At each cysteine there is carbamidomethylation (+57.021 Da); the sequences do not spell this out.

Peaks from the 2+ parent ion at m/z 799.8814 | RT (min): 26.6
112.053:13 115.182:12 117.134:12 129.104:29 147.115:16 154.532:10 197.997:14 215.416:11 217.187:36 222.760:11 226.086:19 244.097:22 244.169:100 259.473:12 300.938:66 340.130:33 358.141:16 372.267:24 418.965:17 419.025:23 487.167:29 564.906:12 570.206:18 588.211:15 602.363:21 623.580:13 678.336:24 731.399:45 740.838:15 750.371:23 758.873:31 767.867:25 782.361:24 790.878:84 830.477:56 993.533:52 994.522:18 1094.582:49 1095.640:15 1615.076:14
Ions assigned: y1-H2O 129.104 | y1 147.115 | b2-H2O 226.086 | b2 244.097 | y2 244.169 | b3-H2O 340.130 | b3 358.141 | y3 372.267 | b4-H2O 487.167 | b5-H2O 588.211 | y5 602.363 | y11 2+ 678.336 | y6 731.399 | precursor-H2O 2+ 790.878 | y7 830.477 | y8 993.533 | y9 1094.582
Candidate sequences:
1. ENNM[Oxidation]TYVETEKPK (99%)
Mods: oxidation on M4 | Elemental formula: C67H107N17O26S | Theoretical neutral mass: 1597.7294 Da | Mass error: +11.8 ppm | Cleavages seen: 10 of 12 | Protein: Endonuclease MutS2 (mutSB, A0A1D2L830) | Residues the ladder does not order: E1-N2, T9-E10

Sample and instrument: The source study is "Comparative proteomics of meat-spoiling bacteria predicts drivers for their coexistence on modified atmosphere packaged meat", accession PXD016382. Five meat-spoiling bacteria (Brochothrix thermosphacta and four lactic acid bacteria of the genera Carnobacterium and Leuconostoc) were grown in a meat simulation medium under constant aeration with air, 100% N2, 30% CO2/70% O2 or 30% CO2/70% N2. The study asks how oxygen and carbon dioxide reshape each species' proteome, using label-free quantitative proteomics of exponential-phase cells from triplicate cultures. The digestion used trypsin. Mass spectrometer Q Exactive HF-X, fragmentation HCD.